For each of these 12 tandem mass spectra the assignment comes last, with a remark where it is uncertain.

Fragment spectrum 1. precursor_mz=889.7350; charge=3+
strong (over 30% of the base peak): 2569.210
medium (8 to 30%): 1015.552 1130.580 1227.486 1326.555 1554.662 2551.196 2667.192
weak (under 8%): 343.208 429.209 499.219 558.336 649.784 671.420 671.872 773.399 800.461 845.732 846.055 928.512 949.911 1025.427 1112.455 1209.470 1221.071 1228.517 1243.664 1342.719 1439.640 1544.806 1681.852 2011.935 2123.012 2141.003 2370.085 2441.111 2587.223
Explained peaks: 429.209 b4 | 1025.427 b9 | 1112.455 b10 +S | 1227.486 b11 +D | 1326.555 b12 +V | 1439.640 b13 +I | 1554.662 b14 +D | 949.911 b17^2 +SQE | 343.208 y3-H3PO4 | 558.336 y5-H3PO4 | 671.420 y6-H3PO4 | 800.461 y7-H3PO4 | 928.512 y8-H3PO4 | 1015.552 y9-H3PO4 | 1130.580 y10-H3PO4 | 1243.664 y11-H3PO4 | 1342.719 y12-H3PO4 | 671.872 y12-H3PO4^2 | 1681.852 y15-H3PO4 | 2141.003 y19-H3PO4 | 2370.085 y21-H3PO4 | 2441.111 y22-H3PO4 | 1221.071 y22-H3PO4^2 | 1209.470 b11-H2O | 2667.192 precursor
Ranking:
  KANDESNEHSDVIDSQELSKVS[Phospho]R	fair
  KANDESNEHSDVIDSQELS[Phospho]KVSR	speculative
Protein's organism: Homo sapiens

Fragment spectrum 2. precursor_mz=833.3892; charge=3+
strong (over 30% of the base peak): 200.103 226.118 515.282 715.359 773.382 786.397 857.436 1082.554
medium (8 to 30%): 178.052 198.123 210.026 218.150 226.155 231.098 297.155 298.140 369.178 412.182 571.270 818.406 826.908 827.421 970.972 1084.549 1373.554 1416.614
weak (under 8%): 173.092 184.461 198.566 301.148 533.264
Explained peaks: 218.150 y2 +AK | 515.282 y5 +PAE | 715.359 y7 +AE | 786.397 y8 +A | 857.436 y9 +A | 1082.554 y11 +PQ | 826.908 y16^2 | 200.103 b3 +GAA | 301.148 b4 +T | 1416.614 b14 | 533.264 y11-NH3^2 | 412.182 b5-H2O | 173.092 int AT | 198.123 int PQ-CO | 226.118 int PQ | 226.155 int PK | 231.098 int TE | 297.155 int PQA | 298.140 int AEP | 369.178 int AAEP | 571.270 int PKESE
Ranking:
  GAATEEEGTPKESEPQAAAEPAEAK	good
Chemical formula: C103H164N28O44
Protein's organism: Homo sapiens

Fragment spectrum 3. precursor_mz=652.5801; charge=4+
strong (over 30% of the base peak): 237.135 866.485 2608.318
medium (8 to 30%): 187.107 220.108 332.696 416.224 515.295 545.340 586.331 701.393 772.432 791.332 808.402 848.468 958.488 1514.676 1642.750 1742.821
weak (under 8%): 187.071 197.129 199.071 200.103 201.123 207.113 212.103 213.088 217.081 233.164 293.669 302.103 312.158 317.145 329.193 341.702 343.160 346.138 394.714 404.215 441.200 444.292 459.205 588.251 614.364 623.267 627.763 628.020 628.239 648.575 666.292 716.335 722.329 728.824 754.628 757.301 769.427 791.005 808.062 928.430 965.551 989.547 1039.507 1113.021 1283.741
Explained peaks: 444.292 y4 | 545.340 y5 +T | 341.702 y6^2 +H | 769.427 y7 +S | 866.485 y8 +P | 965.551 y9 +V | 722.329 b11^2 | 1514.676 b12 +A | 1642.750 b13 +Q | 332.696 y6-H2O^2 | 848.468 y8-H2O | 588.251 b9-H2O^2
Ranking:
  K[Carboxymethyl]PVDEYKDC[Carbamidomethyl]HLAQVPSHTVVAR	tentative

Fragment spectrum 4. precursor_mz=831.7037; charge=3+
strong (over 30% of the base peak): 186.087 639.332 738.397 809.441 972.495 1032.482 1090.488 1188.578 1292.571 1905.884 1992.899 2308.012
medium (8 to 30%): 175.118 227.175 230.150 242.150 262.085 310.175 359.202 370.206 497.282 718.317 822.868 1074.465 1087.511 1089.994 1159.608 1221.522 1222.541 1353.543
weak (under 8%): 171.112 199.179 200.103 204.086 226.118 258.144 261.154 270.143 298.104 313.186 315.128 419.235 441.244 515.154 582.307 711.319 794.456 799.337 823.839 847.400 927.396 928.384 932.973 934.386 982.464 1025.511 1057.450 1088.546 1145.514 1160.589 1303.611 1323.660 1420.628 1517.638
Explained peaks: 175.118 y1 +R | 582.307 y4 +YML | 639.332 y5 +G | 738.397 y6 +V | 809.441 y7 +A | 972.495 y8 +Y | 1087.511 y9 +D | 1188.578 y10 +T | 1303.611 y11 +N[Deamidated] | 847.400 y14^2 +RFS | 1905.884 y16 +PD | 1992.899 y17 +S | 1032.482 y18^2 +A | 1089.994 y19^2 +D | 2308.012 y20 +E | 186.087 b2 +GQ | 315.128 b3 +E | 1145.514 y20-H2O^2 | 298.104 b3-NH3 | 171.112 int AV | 718.317 int PDRFSN[Deamidated] | 1090.488 y19^2 isotope
Ranking:
  GQEDASPDRFSN[Deamidated]TDYAVGYMLR	firm
Chemical formula: C106H157N29O39S
Protein's organism: Homo sapiens

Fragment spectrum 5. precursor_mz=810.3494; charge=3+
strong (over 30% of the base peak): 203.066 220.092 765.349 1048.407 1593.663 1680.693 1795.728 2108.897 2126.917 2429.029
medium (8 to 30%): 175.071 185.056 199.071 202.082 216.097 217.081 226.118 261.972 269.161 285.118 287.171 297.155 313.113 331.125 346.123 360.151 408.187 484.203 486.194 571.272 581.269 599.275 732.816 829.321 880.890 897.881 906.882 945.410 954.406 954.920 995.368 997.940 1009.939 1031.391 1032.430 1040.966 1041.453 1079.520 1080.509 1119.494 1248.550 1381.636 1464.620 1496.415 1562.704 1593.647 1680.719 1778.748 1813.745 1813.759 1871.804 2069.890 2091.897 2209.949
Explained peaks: 220.092 y2 +SN | 1048.407 y9 | 906.882 y16^2 | 2069.890 y19 +GSL | 2126.917 y20 +G | 175.071 b2 +SS | 360.151 b4 +QG | 1381.636 b14 | 1040.966 b20^2 | 2209.949 b21 +E | 202.082 y2-H2O | 203.066 y2-NH3 | 331.125 y3-H2O | 1795.728 y16-NH3 | 897.881 y16-H2O^2 | 997.940 y18-H2O^2 | 2108.897 y20-H2O | 285.118 b3-H2O | 486.194 b6-H2O | 599.275 b7-H2O | 1041.453 b11-H2O | 2429.029 precursor | 199.071 int SE-H2O | 216.097 int SQ | 217.081 int SE | 226.118 int PQ | 346.123 int SEE | 484.203 int PQEE | 571.272 int PSEEK
Ranking:
  SSQGGSLPSEEKGHPQEESEESN	good
Chemical formula: C96H149N29O45
Protein's organism: Homo sapiens

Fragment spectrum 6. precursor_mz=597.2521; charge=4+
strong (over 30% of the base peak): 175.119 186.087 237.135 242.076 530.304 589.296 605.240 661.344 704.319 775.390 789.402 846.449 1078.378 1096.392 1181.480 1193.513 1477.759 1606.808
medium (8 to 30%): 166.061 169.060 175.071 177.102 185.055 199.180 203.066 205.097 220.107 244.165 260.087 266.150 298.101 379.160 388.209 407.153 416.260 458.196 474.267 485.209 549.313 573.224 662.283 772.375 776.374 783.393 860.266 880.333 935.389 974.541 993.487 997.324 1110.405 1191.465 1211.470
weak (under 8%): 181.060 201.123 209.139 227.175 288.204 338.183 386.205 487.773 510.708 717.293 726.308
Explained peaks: 474.267 y4 | 589.296 y5 +D | 704.319 y6 +D | 935.389 y8 +C[Carbamidomethyl]A | 717.293 y18^3 | 237.135 b2 +VH | 338.183 b3 +T | 1096.392 b9 | 605.240 b10^2 +L | 726.308 b12^2 +LE | 1078.378 b9-H2O | 1191.465 b10-H2O | 209.139 a2
Ranking:
  VHTEC[Carbamidomethyl]C[Carbamidomethyl]HGDLLEC[Carbamidomethyl]ADDRADL	good
Chemical formula: C94H148N30O37S3
Protein's organism: Homo sapiens

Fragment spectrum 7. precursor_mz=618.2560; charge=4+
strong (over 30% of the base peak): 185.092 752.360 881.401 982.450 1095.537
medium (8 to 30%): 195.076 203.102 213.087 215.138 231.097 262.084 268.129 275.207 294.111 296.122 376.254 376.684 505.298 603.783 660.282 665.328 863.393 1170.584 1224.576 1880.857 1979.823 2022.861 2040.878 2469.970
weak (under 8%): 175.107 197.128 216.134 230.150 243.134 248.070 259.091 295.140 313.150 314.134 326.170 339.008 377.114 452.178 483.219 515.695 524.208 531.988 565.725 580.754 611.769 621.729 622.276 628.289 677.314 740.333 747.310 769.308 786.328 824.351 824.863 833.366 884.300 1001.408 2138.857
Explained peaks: 275.207 y2 +KK | 376.254 y3 +T | 505.298 y4 +E | 665.328 y5 +C[Carbamidomethyl] | 752.360 y6 +S | 376.684 y6^2 | 881.401 y7 +E | 982.450 y8 +T | 1095.537 y9 +L | 1224.576 y10 +E | 677.314 y11^2 +E | 660.282 y16^3 | 2138.857 y17 +C[Carbamidomethyl] | 747.310 y18^3 +T | 231.097 b2 +ET | 863.393 y7-H2O | 483.219 y8-NH3^2 | 603.783 y10-H2O^2 | 833.366 y14-H3PO4^2 | 1880.857 y16-H3PO4 | 2040.878 y17-H3PO4 | 213.087 b2-H2O | 314.134 b3-H2O | 203.102 a2 | 197.128 int LT-H2O | 215.138 int LT | 216.134 int SK | 230.150 int TK | 243.134 int EL | 248.070 int C[Carbamidomethyl]S | 259.091 int EE | 262.084 int TC[Carbamidomethyl] | 377.114 int ESC[Carbamidomethyl]
Ranking:
  ETTC[Carbamidomethyl]SKES[Phospho]NEELTESC[Carbamidomethyl]ETKK	good
  ETTC[Carbamidomethyl]S[Phospho]KESNEELTESC[Carbamidomethyl]ETKK	speculative
Chemical formula: C93H157N26O46PS2
Protein's organism: Homo sapiens

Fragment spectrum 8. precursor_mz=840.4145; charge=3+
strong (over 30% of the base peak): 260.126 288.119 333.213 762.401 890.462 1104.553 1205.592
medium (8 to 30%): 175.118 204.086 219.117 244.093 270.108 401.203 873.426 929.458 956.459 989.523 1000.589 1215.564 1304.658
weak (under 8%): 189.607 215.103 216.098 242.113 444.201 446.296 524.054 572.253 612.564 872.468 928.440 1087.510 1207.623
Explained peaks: 333.213 y3 +SVK | 446.296 y4 +I | 762.401 y7 +DNS | 890.462 y8 +Q | 989.523 y9 +V | 1104.553 y10 +D | 1205.592 y11 +T | 1304.658 y12 +V | 288.119 b2 +[Carbamidomethyl]-TE | 401.203 b3 +I | 956.459 b8 | 1087.510 b9 +M | 1215.564 b10 +Q | 873.426 y8-NH3 | 929.458 y17-H2O^2 | 270.108 b2-H2O | 260.126 a2 | 215.103 int DV | 216.098 int SQ | 244.093 int QD | 572.253 int PSQMQ
Ranking:
  [Carbamidomethyl]-TEIDKPSQMQVTDVQDNSISVK	tentative
  TE[Carbamidomethyl]IDKPSQMQVTDVQDNSISVK	speculative

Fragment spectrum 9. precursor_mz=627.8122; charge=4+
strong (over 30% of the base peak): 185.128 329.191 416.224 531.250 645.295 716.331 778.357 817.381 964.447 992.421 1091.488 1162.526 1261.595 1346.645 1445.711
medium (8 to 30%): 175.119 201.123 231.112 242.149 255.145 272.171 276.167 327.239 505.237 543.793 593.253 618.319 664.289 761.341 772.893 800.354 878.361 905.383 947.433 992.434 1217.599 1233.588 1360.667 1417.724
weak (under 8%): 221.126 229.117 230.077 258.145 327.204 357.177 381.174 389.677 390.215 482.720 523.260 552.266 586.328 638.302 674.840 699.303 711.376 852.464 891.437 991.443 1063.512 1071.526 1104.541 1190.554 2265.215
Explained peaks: -
Ranking: none found

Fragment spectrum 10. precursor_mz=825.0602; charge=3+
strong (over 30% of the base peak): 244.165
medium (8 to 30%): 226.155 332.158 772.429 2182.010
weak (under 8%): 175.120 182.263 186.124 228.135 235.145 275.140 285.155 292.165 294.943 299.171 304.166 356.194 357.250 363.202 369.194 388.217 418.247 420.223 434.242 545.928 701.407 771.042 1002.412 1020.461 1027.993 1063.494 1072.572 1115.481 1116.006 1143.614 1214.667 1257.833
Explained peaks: 244.165 y2 +PK | 357.250 y3 +L | 701.407 y6 +AC[Carbamidomethyl]L | 772.429 y7 +A | 1072.572 y9 +DK[Carbamidomethyl] | 1143.614 y10 +A | 1214.667 y11 +A | 1020.461 y17^2 | 2182.010 y19 +AA | 292.165 b2 +YK | 363.202 b3 +A | 434.242 b4 +A | 1002.412 b17^2 | 226.155 y2-H2O | 275.140 b2-NH3 | 418.247 int KAAF
Ranking:
  YKAAFTEC[Carbamidomethyl]C[Carbamidomethyl]QAADK[Carbamidomethyl]AAC[Carbamidomethyl]LLPK	tentative
  YKAAFTEC[Carbamidomethyl]C[Carbamidomethyl]QAAD[Carbamidomethyl]KAAC[Carbamidomethyl]LLPK	speculative

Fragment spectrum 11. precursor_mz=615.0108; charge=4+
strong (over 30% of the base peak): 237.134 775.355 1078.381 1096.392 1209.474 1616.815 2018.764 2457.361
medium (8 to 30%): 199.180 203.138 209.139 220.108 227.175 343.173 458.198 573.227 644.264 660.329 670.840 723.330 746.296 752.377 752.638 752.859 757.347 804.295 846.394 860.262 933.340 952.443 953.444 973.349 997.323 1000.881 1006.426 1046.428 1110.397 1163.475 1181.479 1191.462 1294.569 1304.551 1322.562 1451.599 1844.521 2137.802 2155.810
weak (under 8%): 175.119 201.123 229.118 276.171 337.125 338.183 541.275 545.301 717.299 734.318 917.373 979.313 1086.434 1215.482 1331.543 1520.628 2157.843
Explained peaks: 203.138 y2 +LA | 545.301 y5 +RAD | 660.329 y6 +D | 775.355 y7 +D | 846.394 y8 +A | 1006.426 y9 +C[Carbamidomethyl] | 237.134 b2 +VH | 338.183 b3 +T | 1096.392 b9 | 1209.474 b10 +L | 1322.562 b11 +L | 1451.599 b12 +E | 757.347 y7-H2O | 1078.381 b9-H2O | 1191.462 b10-H2O | 1304.551 b11-H2O | 717.299 b12-H2O^2 | 209.139 a2 | 1181.479 a10 | 1294.569 a11 | 199.180 int LL-CO | 201.123 int DL-CO | 227.175 int LL | 229.118 int DL | 343.173 int DRA | 458.198 int ADDR
Ranking:
  VHTEC[Carbamidomethyl]C[Carbamidomethyl]HGDLLEC[Carbamidomethyl]ADDRADLA	firm
Chemical formula: C97H153N31O38S3
Protein's organism: Homo sapiens

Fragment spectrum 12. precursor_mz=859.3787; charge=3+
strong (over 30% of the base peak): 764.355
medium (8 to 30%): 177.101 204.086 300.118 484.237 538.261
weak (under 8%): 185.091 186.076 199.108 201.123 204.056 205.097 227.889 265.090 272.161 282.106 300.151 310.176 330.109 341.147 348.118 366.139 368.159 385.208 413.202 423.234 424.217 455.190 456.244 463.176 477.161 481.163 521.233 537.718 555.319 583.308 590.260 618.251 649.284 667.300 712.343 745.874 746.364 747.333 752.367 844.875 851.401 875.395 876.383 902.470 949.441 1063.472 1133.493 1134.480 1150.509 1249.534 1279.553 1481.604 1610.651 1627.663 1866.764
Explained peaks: 310.176 y2 +YK | 424.217 y3 +N | 538.261 y4 +N | 667.300 y5 +E | 764.355 y6 +P | 949.441 y8 +GQ | 1063.472 y9 +N | 1150.509 y10 +S | 1279.553 y11 +E | 205.097 b2 +GF | 368.159 b3 +Y | 521.233 y4-NH3 | 747.333 y6-NH3 | 875.395 y7-NH3 | 1133.493 y10-NH3 | 1610.651 b14-NH3 | 177.101 a2 | 201.123 int IS | 341.147 int PEN | 455.190 int PENN | 618.251 int PENNY
Ranking:
  GFYP[Oxidation]SDISVEWESNGQPENNYK	tentative
  GFYPSDISVEW[Oxidation]ESNGQPENNYK	speculative
Protein's organism: Homo sapiens

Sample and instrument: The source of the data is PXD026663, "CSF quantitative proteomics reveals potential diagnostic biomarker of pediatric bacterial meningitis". Species sampled: Homo sapiens. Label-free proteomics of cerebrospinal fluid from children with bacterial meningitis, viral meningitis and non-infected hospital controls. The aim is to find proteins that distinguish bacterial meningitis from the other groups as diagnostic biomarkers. Proteolysis was carried out with trypsin. Spectra from Q Exactive. The peak lists were processed by MaxQuant, which moves fragments of known charge to their 1+ m/z.